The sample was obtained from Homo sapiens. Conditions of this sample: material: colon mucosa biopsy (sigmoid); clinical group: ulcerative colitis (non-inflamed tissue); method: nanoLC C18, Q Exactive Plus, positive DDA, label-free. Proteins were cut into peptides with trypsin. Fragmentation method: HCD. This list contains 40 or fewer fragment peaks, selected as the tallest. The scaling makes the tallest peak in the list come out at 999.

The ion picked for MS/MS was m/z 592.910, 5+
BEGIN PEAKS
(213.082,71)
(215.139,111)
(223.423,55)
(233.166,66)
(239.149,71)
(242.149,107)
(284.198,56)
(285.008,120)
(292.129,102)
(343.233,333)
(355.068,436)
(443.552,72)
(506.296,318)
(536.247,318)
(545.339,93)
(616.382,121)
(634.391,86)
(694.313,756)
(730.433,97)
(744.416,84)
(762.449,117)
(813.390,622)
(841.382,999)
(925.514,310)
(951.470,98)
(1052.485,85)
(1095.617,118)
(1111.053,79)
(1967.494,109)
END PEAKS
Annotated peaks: 343.23: y3+ +PVK, 506.30: y4+ +Y, 634.39: y5+ +K, 762.45: y6+ +Q, 925.51: y7+ +Y, 1095.62: y9+ +GI, 536.25: b4+, 694.31: b6+ +TG, 841.38: b7+ +F, 813.39: a7+, 215.14: internal-TL, 242.15: internal-LQ, 292.13: internal-YQ
Leading candidate: YRTDTGFLQTLGHN[Deamidated]LFGIYQKYPVK (0.60) or YRTDTGFLQ[Deamidated]TLGHNLFGIYQKYPVK (0.20) or YRTDTGFLQTLGHNLFGIYQKYPVK at M+1 (0.05)
Organism: Homo sapiens
Precursor neutral mass: 2959.514 Da